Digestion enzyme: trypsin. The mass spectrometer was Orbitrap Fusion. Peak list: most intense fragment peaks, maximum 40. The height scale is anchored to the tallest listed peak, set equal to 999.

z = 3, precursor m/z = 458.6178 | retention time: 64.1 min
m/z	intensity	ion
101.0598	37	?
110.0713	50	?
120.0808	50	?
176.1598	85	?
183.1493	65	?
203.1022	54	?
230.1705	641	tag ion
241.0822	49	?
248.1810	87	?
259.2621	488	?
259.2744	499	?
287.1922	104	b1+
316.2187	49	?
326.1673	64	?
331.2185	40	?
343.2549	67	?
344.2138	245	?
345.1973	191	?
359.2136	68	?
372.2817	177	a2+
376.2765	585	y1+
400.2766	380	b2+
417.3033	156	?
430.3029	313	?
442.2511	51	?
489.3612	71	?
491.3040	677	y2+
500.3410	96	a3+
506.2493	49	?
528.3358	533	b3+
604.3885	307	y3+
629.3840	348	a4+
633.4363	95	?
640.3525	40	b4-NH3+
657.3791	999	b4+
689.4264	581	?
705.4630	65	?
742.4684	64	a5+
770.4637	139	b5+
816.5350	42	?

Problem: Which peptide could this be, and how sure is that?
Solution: (tmt)-GIQELIDK(tmt)
Confidence: near certain

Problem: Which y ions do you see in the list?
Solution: y1, y2 and y3.

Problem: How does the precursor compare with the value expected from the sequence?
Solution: The m/z calculates to 458.6183, so the error is -1.2 ppm.